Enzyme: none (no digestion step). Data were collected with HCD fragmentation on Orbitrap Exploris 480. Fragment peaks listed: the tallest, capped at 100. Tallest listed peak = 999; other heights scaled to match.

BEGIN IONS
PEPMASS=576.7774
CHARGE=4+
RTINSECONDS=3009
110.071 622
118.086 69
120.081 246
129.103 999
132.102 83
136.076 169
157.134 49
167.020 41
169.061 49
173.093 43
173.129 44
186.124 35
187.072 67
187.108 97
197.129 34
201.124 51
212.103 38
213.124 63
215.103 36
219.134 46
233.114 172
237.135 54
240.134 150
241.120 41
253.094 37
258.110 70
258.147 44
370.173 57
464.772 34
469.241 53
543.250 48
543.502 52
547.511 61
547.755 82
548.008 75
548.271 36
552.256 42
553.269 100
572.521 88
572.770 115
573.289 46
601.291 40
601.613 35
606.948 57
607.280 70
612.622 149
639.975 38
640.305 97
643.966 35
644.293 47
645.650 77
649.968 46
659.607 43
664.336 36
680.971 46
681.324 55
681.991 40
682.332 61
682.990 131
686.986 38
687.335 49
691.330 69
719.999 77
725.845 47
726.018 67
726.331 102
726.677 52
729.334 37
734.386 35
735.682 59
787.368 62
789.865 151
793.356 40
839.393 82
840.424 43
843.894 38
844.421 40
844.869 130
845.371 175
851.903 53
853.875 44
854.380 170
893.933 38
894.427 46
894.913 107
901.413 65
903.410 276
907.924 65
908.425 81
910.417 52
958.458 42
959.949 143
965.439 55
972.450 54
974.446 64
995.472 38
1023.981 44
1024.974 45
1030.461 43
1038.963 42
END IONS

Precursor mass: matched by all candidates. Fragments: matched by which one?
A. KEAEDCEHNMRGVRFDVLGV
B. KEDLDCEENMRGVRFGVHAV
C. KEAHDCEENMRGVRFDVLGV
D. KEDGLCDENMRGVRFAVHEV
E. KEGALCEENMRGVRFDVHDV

The answer is E, KEGALCEENMRGVRFDVHDV. Match counts for b and y ions: 5 for A, 6 for B, 5 for C, 4 for D and 15 for E.

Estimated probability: 0.99
Matched peaks: 118.086: y1, 233.114: y2, 370.173: y3, 469.241: y4, 851.903: y14++, 903.410: y15++, 959.949: y16++, 640.305: y16+++, 995.472: y17++, 1023.981: y18++, 682.990: y18+++, 258.147: b2, 612.622: b16+++, 645.650: b17+++, 691.330: b18+++, 215.103: y2-H2O, 240.134: b2-H2O, 241.120: b2-NH3, 572.521: p-NH3++++, 258.110: int EGA, 110.071: Imm-H, 120.081: Imm-F, 572.770: p-NH3++++ 13C